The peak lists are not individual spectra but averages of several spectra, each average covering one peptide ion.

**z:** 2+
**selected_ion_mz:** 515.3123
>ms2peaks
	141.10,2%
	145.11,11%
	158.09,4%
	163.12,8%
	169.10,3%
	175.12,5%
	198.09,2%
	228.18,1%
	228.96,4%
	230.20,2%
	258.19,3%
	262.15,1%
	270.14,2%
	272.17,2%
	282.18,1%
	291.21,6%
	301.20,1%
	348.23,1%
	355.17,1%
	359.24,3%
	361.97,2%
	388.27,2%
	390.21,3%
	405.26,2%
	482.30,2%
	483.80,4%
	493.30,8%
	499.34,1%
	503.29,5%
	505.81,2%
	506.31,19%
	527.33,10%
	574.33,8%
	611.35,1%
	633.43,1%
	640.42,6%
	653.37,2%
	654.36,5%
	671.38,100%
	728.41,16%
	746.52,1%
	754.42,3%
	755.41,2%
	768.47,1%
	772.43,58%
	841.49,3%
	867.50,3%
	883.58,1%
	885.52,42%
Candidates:
#1 [iTRAQ4plex]-ITPAIQSR - near certain
Mods: an iTRAQ 4-plex tag on the N-terminus; Elemental formula: C42[13C]3H80N13[15N]O13; Intensity explained: 69%
Explained peaks:
y6	671.38
y7	772.43
precursor-H2O 2+	506.31
cleaved tag	145.11
b4	527.33
y5	574.33
b5	640.42
y4	503.29
y1	175.12
y6-NH3	654.36
y1-NH3	158.09
b1	258.19
internal PA	169.10
y7-H2O	754.42
y3	390.21
b2	359.24
y6-H2O	653.37
y7-NH3	755.41
a1	230.20
internal PA-CO	141.10
internal TPA	270.14
y2	262.15
b6	768.47
a4	499.34
internal PAI	282.18

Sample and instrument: The sample material stems from Plasmodium falciparum. Spectra were acquired by HCD fragmentation.